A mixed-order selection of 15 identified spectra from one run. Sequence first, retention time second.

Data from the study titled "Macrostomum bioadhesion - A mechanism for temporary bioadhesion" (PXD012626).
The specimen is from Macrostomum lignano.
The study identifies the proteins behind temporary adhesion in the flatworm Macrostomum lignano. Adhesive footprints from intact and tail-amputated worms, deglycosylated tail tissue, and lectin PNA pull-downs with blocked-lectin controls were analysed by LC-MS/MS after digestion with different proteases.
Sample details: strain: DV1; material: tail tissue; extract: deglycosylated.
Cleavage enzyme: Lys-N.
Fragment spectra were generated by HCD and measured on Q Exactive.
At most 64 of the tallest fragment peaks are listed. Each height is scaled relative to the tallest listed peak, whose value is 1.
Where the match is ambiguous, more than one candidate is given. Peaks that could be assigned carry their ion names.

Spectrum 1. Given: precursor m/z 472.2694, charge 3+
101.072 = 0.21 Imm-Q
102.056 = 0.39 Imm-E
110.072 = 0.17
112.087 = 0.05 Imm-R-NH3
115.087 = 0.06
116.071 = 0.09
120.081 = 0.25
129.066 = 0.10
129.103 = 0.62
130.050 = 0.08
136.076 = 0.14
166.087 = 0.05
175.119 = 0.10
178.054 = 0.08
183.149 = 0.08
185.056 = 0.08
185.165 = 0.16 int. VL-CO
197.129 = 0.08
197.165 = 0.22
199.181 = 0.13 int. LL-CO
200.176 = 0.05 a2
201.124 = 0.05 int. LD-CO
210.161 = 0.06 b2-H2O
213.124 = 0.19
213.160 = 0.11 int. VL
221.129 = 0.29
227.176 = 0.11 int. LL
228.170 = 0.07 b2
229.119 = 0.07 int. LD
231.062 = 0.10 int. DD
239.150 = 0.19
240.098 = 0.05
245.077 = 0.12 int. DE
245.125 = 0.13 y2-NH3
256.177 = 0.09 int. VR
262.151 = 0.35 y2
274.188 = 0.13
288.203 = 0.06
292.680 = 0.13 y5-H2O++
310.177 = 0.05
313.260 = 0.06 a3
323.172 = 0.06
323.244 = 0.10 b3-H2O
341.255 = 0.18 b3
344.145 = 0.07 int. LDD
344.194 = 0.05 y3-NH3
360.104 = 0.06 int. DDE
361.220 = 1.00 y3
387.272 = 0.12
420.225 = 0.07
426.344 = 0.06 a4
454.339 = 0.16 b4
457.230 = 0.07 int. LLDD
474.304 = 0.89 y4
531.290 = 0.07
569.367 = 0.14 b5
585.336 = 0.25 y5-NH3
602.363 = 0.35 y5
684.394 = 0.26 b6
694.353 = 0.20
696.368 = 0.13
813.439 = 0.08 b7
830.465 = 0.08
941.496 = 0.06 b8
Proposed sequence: KVLLDDEQIVRS
Match probability: 0.99
Eluted at 32.1 min

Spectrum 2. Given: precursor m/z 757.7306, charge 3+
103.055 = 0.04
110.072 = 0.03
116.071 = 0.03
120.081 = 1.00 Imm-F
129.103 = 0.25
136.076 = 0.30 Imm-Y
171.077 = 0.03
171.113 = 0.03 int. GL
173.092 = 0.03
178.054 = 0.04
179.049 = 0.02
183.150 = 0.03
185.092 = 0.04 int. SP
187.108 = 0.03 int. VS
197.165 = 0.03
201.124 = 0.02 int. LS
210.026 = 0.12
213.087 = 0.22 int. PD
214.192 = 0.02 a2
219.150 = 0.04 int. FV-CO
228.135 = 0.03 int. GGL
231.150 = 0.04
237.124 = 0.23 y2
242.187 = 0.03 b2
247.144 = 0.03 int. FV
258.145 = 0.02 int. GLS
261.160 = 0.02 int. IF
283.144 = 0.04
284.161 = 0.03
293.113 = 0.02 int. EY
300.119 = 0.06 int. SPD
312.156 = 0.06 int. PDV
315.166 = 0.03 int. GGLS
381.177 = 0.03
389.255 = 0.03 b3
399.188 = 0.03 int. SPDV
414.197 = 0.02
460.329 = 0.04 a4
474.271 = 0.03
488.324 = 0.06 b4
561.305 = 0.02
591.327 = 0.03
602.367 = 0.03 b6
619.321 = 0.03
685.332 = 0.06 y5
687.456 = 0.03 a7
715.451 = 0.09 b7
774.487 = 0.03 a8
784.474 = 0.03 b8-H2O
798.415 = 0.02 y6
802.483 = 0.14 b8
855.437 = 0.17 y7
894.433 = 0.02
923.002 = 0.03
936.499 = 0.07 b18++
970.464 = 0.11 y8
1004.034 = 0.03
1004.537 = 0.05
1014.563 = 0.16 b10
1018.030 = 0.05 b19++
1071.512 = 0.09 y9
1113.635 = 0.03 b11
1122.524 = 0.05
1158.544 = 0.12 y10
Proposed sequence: KIFVGGLSPDVSTDGLREYFA
Match probability: 0.99
Eluted at 51.0 min

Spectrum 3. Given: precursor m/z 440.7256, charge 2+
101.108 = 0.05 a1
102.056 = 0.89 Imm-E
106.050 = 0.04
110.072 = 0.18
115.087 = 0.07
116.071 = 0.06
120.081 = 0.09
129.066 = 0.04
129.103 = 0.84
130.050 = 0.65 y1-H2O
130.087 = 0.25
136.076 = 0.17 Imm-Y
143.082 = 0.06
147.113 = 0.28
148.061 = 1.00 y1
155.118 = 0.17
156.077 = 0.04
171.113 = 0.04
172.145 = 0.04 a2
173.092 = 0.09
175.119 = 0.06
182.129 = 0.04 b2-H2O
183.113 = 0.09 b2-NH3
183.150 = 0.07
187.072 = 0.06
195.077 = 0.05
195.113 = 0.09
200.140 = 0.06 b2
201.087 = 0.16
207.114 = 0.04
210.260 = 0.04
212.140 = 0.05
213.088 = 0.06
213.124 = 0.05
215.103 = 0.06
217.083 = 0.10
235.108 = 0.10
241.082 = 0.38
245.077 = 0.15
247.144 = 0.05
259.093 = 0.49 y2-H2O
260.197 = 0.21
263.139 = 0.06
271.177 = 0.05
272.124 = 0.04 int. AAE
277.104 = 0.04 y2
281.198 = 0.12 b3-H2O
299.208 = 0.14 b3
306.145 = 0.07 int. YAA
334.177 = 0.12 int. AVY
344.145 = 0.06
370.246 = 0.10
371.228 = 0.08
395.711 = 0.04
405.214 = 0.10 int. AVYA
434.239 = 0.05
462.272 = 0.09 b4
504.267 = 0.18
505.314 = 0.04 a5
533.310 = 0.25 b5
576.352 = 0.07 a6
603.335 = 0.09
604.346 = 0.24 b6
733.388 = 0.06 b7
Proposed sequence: KAVYAAEE
Match probability: 0.99
Eluted at 19.6 min

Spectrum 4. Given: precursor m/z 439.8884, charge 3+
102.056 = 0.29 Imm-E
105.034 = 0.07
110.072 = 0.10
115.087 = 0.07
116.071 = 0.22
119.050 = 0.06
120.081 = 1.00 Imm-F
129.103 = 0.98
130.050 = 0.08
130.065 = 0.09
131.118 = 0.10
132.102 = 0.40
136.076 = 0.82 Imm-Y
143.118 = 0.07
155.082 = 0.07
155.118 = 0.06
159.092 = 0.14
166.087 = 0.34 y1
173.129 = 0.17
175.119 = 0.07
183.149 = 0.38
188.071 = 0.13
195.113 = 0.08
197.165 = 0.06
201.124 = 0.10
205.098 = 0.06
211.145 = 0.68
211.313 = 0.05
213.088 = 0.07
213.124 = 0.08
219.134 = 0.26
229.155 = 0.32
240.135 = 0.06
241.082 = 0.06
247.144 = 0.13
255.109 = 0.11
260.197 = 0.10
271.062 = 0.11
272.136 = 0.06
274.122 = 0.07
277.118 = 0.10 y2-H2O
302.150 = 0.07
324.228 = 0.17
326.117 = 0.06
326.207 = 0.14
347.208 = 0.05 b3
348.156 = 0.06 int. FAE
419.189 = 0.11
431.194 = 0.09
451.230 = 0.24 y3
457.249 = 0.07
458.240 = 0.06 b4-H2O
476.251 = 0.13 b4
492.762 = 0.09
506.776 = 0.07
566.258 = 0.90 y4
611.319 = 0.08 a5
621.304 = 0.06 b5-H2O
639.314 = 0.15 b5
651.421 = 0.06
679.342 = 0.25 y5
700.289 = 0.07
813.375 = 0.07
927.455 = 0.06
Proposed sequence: KFAEYIDREF
Match probability: 0.99
Eluted at 37.8 min

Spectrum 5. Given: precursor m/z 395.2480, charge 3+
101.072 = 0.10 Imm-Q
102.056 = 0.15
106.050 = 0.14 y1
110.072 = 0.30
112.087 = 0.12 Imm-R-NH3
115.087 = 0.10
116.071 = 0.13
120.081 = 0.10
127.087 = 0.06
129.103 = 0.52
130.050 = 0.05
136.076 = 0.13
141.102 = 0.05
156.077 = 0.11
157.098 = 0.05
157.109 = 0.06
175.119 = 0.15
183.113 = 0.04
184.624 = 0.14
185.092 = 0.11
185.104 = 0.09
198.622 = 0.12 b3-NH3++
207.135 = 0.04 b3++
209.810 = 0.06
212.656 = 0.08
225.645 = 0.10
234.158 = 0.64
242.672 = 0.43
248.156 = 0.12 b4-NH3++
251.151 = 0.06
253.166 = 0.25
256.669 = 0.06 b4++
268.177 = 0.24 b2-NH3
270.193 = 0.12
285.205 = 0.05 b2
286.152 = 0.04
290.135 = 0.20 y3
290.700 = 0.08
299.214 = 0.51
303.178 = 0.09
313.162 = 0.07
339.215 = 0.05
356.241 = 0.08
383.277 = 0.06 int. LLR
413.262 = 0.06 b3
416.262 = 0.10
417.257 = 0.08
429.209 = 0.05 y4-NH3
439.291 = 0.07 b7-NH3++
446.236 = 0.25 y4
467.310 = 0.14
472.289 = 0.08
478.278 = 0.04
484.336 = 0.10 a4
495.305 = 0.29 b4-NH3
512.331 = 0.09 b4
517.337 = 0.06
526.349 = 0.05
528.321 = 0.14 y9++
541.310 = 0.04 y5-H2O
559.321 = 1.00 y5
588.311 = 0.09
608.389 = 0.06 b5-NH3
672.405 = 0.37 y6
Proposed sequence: KRQVLLRPSS
Match probability: 0.99
Eluted at 17.2 min

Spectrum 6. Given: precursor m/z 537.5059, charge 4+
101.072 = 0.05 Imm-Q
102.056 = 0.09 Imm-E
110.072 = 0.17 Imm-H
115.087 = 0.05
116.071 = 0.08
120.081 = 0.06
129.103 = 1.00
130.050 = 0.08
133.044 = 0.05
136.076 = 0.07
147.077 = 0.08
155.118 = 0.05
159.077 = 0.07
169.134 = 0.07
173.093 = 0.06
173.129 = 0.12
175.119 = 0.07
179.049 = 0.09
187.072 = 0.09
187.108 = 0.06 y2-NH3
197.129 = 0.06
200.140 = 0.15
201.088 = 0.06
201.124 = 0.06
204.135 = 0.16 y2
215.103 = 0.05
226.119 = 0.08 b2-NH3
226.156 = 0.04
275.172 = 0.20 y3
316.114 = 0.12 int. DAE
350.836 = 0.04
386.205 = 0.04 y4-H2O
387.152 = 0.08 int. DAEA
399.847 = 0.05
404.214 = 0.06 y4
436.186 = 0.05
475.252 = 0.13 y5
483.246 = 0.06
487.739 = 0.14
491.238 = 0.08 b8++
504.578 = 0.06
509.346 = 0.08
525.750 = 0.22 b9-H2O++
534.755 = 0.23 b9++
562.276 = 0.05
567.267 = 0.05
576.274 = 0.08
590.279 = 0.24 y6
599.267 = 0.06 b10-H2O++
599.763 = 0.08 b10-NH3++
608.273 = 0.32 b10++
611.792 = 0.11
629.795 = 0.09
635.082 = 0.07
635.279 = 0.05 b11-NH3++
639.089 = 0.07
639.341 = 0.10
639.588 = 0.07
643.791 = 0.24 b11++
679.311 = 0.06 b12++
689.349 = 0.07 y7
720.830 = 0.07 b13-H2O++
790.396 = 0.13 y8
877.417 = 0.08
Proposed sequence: KNHQRAMDSM(+15.99)AATVDAEAKG
Match probability: 0.98
Eluted at 18.1 min

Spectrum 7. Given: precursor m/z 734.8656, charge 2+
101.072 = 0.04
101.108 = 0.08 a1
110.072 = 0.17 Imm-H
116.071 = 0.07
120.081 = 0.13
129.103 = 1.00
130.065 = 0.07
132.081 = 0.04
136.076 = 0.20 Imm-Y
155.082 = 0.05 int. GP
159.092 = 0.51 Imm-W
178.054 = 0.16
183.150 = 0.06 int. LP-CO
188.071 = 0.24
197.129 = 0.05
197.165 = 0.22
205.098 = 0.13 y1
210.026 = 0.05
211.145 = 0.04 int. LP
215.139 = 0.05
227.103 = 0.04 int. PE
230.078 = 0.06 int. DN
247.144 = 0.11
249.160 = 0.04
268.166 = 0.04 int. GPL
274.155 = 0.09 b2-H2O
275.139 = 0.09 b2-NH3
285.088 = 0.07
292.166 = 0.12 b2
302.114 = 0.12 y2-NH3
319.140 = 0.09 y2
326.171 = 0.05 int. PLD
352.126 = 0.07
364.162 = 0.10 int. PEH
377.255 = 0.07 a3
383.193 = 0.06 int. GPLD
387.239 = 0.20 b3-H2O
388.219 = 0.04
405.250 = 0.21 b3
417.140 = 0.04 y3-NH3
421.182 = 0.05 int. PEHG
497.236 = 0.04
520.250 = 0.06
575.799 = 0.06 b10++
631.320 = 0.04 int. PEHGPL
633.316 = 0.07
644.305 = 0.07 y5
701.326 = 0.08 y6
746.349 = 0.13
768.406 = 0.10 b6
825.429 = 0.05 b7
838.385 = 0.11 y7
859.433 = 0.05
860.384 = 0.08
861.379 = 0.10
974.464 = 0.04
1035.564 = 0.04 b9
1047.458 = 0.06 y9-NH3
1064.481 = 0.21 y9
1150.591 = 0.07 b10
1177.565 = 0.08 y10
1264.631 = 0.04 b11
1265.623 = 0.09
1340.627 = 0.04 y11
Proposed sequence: KYLPEHGPLDNW
Match probability: 0.99
Eluted at 38.3 min

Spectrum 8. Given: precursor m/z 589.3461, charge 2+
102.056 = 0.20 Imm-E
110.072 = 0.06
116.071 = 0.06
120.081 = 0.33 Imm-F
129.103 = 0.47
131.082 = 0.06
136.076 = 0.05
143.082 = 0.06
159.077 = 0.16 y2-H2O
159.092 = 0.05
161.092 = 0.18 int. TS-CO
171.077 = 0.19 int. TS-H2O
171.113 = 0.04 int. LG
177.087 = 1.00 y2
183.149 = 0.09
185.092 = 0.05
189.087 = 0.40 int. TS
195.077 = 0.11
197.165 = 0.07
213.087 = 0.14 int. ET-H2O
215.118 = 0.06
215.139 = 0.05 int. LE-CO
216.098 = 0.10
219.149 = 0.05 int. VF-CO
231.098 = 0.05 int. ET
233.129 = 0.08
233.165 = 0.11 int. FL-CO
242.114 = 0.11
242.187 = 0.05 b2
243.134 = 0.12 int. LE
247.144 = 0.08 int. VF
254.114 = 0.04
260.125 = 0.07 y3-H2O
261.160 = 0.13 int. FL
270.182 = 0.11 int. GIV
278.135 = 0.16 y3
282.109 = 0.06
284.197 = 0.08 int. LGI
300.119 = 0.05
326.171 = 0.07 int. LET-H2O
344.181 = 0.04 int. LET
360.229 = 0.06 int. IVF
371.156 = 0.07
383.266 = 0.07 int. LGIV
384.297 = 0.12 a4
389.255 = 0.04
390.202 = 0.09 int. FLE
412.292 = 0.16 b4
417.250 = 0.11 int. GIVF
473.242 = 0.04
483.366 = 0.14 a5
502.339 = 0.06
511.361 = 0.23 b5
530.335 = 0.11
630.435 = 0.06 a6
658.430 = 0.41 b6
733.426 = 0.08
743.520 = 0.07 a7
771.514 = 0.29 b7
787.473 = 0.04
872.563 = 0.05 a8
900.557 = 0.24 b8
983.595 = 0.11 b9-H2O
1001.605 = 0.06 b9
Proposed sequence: KLGIVFLETSA
Match probability: 0.99
Eluted at 48.9 min

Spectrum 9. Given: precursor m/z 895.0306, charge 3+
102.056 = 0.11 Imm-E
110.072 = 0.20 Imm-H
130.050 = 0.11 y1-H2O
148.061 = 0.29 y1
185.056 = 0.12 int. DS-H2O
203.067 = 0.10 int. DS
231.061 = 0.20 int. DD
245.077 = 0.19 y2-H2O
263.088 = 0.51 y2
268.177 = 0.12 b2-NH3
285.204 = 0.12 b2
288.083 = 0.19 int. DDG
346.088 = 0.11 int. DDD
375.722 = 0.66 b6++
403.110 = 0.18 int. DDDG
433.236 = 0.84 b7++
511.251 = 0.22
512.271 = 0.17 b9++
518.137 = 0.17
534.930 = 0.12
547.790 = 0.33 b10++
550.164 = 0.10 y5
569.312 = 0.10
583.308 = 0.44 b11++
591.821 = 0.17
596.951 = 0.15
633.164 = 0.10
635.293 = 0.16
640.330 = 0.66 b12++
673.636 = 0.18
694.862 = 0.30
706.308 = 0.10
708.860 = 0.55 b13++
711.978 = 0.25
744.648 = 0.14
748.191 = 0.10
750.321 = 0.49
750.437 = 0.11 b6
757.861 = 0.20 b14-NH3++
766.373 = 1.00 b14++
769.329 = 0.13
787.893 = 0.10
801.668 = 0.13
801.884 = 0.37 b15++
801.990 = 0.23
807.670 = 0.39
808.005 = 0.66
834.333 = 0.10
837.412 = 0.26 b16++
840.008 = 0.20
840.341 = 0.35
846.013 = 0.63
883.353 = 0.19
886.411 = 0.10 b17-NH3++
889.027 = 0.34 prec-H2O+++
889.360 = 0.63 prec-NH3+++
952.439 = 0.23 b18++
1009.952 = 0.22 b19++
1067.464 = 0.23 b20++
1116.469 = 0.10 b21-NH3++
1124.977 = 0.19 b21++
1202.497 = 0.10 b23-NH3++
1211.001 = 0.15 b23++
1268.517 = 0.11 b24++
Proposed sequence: KRPRPDDSAAANHDAADDDDDGDDE
Match probability: 0.99
Eluted at 15.6 min

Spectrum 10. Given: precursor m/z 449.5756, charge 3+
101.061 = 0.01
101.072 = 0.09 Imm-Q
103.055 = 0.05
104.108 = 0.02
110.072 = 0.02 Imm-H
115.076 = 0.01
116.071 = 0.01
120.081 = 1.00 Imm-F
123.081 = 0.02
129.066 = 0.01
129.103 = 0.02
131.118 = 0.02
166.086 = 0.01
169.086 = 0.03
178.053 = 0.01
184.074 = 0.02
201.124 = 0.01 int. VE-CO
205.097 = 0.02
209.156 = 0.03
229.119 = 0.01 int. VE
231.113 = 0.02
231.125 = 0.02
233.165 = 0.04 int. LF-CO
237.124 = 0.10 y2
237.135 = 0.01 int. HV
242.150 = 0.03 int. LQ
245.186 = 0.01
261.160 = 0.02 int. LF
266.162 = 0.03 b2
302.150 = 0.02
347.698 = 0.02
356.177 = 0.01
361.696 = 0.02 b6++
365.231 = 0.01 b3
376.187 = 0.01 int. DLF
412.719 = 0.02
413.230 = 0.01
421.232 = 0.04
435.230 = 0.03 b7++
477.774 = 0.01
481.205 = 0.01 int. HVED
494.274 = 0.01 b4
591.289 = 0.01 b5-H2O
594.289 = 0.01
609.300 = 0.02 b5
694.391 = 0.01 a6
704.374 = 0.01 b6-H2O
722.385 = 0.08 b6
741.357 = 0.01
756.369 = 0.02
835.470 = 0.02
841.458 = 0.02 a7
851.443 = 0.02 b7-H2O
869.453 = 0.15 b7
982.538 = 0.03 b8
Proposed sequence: KHVEDLFLQFA
Match probability: 0.99
Eluted at 49.2 min

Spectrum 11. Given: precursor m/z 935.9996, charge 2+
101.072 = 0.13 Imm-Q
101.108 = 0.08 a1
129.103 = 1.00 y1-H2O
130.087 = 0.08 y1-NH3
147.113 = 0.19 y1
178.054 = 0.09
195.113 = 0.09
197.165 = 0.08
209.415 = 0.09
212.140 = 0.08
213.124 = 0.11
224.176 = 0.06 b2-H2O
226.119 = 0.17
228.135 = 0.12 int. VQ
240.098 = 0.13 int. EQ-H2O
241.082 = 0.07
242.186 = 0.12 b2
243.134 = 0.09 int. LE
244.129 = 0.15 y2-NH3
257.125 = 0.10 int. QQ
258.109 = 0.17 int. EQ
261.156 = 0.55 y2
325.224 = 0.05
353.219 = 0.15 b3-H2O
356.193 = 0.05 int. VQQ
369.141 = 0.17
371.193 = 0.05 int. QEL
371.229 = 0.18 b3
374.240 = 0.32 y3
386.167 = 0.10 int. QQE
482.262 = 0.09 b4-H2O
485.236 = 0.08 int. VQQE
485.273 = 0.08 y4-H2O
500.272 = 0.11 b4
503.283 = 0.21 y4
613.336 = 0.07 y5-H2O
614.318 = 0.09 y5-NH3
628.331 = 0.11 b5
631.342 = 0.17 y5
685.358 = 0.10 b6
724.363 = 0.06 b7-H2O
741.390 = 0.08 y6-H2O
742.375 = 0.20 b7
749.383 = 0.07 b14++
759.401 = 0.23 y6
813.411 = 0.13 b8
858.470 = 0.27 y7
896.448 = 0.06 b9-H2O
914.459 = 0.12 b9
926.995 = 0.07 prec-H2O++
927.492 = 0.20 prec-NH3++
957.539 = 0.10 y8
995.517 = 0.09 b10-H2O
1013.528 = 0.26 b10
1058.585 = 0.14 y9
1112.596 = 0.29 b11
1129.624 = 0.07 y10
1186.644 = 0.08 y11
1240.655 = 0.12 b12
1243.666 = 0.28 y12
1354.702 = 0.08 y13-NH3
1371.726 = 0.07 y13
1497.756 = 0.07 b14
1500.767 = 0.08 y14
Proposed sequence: KLEEQGGATVVQQELNK
Match probability: 0.99
Eluted at 30.0 min

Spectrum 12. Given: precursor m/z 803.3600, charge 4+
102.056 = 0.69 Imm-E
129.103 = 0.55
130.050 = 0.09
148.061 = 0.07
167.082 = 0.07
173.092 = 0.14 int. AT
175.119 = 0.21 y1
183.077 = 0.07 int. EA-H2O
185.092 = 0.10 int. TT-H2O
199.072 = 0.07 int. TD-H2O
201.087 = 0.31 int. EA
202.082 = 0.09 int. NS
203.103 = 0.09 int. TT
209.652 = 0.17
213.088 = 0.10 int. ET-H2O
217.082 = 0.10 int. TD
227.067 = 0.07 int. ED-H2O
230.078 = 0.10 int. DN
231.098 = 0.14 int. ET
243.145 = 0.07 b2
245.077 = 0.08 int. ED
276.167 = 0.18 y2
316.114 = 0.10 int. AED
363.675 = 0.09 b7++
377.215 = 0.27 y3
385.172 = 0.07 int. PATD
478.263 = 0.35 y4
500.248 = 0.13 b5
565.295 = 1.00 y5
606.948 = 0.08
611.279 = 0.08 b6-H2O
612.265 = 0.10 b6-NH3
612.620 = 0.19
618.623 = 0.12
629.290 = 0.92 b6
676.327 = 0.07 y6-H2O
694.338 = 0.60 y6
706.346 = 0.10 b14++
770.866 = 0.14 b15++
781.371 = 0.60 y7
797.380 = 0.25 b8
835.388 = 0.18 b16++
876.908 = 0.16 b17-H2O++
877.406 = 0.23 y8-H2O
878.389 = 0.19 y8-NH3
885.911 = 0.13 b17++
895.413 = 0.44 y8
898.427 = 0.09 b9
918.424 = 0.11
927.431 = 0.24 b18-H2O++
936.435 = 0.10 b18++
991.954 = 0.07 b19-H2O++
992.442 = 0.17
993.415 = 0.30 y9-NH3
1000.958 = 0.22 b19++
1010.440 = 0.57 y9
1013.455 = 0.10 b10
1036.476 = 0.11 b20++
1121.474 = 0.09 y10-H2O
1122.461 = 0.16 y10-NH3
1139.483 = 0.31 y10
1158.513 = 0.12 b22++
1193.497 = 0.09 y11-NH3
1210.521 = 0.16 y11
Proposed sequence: KNGEAEPATDNGKVEETTEAEDNSESTTTR
Match probability: 0.99
Eluted at 21.3 min

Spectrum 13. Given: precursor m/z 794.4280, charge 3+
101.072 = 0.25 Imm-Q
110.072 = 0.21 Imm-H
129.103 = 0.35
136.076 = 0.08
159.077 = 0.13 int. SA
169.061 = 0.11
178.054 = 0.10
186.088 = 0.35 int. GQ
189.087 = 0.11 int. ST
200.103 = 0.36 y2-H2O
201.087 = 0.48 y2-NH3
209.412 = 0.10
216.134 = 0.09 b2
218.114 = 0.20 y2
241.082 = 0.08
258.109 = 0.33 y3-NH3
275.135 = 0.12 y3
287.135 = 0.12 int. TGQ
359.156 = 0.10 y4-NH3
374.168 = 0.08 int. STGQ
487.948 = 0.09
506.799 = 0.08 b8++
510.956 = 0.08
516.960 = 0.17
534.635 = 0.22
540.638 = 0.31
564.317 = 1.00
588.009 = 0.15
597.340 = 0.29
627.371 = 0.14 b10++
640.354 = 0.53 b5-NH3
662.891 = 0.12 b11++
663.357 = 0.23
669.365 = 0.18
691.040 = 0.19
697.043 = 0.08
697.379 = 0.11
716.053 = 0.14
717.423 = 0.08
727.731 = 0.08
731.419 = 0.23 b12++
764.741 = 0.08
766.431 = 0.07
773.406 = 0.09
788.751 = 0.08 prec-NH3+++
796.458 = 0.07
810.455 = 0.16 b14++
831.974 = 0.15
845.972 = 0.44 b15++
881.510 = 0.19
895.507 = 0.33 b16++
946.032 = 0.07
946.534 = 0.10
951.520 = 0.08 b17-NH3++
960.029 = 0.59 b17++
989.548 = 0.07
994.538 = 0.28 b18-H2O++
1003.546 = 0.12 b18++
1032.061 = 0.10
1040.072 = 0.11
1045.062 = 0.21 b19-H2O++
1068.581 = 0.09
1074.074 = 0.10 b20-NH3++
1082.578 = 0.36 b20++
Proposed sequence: KSRRELLELQAHSAAVESTGQA
Match probability: 0.99
Eluted at 27.5 min

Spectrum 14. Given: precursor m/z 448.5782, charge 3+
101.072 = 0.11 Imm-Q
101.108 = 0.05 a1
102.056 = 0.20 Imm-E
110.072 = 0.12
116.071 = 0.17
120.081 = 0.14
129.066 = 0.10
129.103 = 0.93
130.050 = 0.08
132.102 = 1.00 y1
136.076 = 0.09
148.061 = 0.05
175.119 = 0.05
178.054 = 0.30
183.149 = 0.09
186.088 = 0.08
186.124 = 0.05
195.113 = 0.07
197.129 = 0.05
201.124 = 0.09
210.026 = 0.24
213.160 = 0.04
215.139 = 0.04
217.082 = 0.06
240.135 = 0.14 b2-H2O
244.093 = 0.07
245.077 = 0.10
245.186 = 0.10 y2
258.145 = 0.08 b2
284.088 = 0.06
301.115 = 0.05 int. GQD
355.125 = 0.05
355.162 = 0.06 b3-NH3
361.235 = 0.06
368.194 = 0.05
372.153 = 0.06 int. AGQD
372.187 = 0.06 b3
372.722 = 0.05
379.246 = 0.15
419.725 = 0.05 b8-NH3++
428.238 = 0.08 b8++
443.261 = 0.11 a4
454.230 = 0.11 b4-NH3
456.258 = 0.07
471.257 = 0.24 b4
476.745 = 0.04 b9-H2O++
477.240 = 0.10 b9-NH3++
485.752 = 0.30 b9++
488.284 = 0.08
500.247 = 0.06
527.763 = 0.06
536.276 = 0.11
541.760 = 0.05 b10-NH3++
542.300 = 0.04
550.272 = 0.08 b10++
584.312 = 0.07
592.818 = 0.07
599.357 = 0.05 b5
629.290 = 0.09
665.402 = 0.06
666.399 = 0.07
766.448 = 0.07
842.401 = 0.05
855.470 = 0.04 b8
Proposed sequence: KENVKAGQDELL
Match probability: 0.99
Eluted at 25.8 min

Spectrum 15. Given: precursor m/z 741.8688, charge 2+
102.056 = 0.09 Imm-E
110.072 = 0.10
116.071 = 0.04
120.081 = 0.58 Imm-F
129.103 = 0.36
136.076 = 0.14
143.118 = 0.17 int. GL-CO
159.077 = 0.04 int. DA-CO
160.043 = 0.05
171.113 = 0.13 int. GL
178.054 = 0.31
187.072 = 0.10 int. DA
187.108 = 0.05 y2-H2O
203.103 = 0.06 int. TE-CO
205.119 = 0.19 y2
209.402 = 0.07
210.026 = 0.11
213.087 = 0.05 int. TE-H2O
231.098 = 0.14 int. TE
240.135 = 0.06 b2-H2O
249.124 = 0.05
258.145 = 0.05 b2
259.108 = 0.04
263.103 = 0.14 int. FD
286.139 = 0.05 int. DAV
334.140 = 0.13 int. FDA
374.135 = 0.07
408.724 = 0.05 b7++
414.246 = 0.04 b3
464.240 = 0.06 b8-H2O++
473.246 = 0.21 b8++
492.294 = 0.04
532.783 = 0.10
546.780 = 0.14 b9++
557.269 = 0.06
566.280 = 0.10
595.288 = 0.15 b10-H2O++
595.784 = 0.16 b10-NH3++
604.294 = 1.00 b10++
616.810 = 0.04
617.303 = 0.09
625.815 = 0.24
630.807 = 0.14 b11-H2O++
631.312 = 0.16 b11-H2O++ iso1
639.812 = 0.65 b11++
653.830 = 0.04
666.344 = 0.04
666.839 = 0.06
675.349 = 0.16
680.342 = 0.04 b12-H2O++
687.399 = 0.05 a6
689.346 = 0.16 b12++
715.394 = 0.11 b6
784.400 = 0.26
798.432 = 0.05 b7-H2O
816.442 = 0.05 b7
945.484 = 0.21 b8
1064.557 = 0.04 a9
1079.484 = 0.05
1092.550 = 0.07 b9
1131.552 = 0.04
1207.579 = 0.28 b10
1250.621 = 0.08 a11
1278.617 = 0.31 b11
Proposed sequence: KERMGLTEFDAVS
Match probability: 0.99
Eluted at 35.7 min